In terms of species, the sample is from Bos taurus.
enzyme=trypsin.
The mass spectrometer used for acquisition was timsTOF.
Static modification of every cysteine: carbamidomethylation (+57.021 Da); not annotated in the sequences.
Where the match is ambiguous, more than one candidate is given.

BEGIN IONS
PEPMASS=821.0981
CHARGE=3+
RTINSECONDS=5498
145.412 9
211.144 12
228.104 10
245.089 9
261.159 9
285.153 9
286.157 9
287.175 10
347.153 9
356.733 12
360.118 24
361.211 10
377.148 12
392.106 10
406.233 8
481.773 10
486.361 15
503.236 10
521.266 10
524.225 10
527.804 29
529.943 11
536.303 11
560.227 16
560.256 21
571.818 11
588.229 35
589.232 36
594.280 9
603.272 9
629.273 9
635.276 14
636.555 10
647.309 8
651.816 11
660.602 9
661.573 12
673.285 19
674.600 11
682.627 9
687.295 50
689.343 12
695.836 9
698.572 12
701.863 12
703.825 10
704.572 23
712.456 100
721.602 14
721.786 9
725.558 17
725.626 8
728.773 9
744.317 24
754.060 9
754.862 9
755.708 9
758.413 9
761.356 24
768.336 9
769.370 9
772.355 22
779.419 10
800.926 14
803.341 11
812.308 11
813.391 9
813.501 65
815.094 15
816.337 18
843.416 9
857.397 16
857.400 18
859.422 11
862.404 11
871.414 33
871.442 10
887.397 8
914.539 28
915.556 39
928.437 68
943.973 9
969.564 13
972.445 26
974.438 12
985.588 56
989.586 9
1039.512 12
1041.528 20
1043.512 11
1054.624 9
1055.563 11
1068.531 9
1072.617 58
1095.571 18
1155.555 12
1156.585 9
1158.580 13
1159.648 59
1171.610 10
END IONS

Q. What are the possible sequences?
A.
#1 ALPDM(+15.99)EVVGLNFSSATTPELLLK: firm

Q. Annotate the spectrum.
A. GLN internal (285.153), SSAT internal (347.153), y6^2+ (356.733), PDM(+15.99) internal (360.118), y4 (486.361), y10-H2O^2+ (527.804), y11-NH3^2+ (571.818), PDM(+15.99)EV internal (588.229), b6 (673.285), PDM(+15.99)EVV internal (687.295), y6 (712.456), y14-H2O^2+ (758.413), b7 (772.355), y7 (813.501), p-H2O^3+ (815.094), a8 (843.416), b8 (871.414), y8 (914.539), b9 (928.437), y9 (985.588), b10 (1041.528), y10-H2O (1054.624), y10 (1072.617), b11 (1155.555), y11 (1159.648)